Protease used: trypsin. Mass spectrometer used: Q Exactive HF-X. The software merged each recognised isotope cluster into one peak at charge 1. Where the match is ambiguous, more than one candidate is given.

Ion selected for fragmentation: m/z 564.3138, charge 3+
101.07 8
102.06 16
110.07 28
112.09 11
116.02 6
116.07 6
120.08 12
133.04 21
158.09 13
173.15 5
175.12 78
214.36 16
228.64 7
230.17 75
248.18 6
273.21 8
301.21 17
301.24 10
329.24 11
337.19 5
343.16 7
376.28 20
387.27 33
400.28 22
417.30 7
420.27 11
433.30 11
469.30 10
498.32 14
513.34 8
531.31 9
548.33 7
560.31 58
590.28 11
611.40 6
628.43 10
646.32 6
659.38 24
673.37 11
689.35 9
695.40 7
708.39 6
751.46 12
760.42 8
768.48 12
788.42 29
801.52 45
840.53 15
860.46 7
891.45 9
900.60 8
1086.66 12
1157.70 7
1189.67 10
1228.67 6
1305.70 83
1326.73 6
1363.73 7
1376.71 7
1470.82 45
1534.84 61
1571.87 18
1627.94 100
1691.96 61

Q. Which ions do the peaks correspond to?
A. 175.12 -> y1 | 628.43 -> y5 | 301.21 -> b1 | 400.28 -> b2 | 560.31 -> b3 | 659.38 -> b4 | 788.42 -> b5 | 158.09 -> y1-NH3 | 498.32 -> y4-NH3 | 611.40 -> y5-NH3 | 768.48 -> y7-CH4SO | 1326.73 -> y12-CH4SO | 273.21 -> a1 | 760.42 -> a5 | 102.06 -> immonium E | 112.09 -> immonium R-NH3 | 133.04 -> immonium C(cam) | 230.17 -> intact tag

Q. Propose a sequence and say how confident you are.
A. (+229.16)-AVC(+57.02)VEAGM(+15.99)IALRR
How sure: 0.99

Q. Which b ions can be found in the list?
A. b1, b2, b3, b4 and b5.

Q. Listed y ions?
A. y1 and y5.

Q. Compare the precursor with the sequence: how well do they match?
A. The mass error is -1.5 ppm, as the calculated m/z is 564.3147.